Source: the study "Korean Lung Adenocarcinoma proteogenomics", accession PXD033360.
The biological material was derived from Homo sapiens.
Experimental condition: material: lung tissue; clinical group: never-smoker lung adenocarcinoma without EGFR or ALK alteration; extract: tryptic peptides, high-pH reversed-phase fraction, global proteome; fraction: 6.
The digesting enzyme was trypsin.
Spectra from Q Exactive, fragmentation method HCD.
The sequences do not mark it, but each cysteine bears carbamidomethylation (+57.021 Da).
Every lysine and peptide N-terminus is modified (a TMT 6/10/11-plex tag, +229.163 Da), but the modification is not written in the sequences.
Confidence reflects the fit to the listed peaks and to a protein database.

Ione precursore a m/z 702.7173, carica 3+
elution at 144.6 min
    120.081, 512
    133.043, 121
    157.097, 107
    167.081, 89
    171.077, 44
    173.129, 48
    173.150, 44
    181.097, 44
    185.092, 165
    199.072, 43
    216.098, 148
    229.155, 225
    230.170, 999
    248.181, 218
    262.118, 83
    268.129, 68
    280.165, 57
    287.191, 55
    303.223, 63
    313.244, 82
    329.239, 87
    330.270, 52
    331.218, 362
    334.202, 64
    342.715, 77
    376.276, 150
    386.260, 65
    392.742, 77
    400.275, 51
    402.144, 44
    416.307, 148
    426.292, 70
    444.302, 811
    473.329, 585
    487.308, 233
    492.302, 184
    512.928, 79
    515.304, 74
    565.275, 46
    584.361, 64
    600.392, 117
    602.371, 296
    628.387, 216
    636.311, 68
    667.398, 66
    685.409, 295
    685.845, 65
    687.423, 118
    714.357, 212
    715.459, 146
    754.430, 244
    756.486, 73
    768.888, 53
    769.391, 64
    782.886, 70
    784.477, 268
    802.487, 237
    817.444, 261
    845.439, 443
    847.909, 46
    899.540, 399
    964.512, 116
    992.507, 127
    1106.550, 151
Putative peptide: TLPSGCFNTPSIEKP
Match confidence: 0.99
PTMs: only the fixed ones; Calculated monoisotopic mass: 2105.1233 Da; Precursor mass error: +3.2 ppm; Share of listed intensity explained: 74%; Cleavages seen: 12 of 14; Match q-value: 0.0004; Protein match: Laminin subunit gamma-1 (LAMC1, P11047); Species: Homo sapiens; Stretches of unproven order: P3-S4, K14-P15
Assignments: 120.08 imm. F, 133.04 imm. C(cam), 157.10 internal PS-CO, 167.08 internal PS-H2O, 185.09 internal PS, 216.10 internal NT, 230.17 intact tag, 262.12 internal FN, 303.22 a1, 331.22 b1, 392.74 y5-H2O^2, 402.14 internal PSGC, 416.31 a2, 426.29 b2-H2O, 444.30 b2, 473.33 y2, 487.31 internal EK, 584.36 y3-H2O, 600.39 a4, 602.37 y3, 628.39 b4, 667.40 b5-H2O, 685.41 b5, 687.42 internal SIEK, 715.46 y4, 784.48 y5-H2O, 802.49 y5, 817.44 a6, 845.44 b6, 899.54 y6, 964.51 a7, 992.51 b7, 1106.55 b8